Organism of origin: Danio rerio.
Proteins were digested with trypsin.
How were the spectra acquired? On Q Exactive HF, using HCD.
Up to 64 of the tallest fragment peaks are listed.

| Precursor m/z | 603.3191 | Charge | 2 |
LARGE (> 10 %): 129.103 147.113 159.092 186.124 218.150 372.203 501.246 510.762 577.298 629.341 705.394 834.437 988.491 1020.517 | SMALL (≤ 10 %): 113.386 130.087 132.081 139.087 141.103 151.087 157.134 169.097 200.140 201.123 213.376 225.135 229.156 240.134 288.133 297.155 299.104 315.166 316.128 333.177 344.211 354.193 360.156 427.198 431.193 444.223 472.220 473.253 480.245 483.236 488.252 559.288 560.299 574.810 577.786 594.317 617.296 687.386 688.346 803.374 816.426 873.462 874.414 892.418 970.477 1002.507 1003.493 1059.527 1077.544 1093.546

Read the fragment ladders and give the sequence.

The neutral mass calculated from the precursor m/z 603.3191 and charge 2+ is 1204.624 Da.

y ladder (C-terminus first), start = water + proton (19.018):
y1 147.113: +128.095 = K
y2 218.150: +71.037 = A
y3 333.177: +115.027 = D
y4 480.245: +147.068 = F
y5 577.298: +97.053 = P
y6 705.394: +128.096 = K
y7 834.437: +129.043 = E
y8 1020.517: +186.080 = W
Taking the last y ion from MH+ leaves 185.11 = maybe G + K; order not shown

For the b series, read from the N-terminus and start from a proton (1.007):
b2 186.124: +185.117 = maybe G + K; order not shown
b3 372.203: +186.079 = W
b4 501.246: +129.043 = E
b5 629.341: +128.095 = K
b7 873.462: +244.121 = maybe F + P, or L/I + M; order not shown
b8 988.491: +115.029 = D
b9 1059.527: +71.036 = A
Last b ion to MH+ minus water: 128.09 = K

Combined: <185.117>WEKPFDAK. These steps give only the mass of each gap.

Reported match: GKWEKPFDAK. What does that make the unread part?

185.117 = GK (calculated 185.116)
Whole peptide: calculated 1204.624 Da, measured 1204.624.

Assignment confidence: confident
Marked peaks: 129.103 [y_1-H2O], 130.087 [y_1-NH3], 147.113 [y_1], 159.092 [imm. W], 169.097 [b_2-NH3], 186.124 [b_2], 200.140 [y_2-H2O], 201.123 [y_2-NH3], 218.150 [y_2], 288.133 [internal-WE-CO], 315.166 [y_3-H2O], 316.128 [internal-WE], 333.177 [y_3], 344.211 [a_3], 354.193 [b_3-H2O], 360.156 [internal-PFD], 372.203 [b_3], 431.193 [internal-PFDA], 444.223 [internal-KWE], 473.253 [a_4], 480.245 [y_4], 483.236 [b_4-H2O], 488.252 [internal-KPFD], 501.246 [b_4], 510.762 [y_8 2+], 559.288 [y_5-H2O], 574.810 [y_9 2+], 577.298 [y_5], 594.317 [precursor-H2O 2+], 629.341 [b_5], 687.386 [y_6-H2O], 705.394 [y_6], 816.426 [y_7-H2O], 834.437 [y_7], 873.462 [b_7], 970.477 [b_8-H2O], 988.491 [b_8], 1002.507 [y_8-H2O], 1003.493 [y_8-NH3], 1020.517 [y_8], 1059.527 [b_9]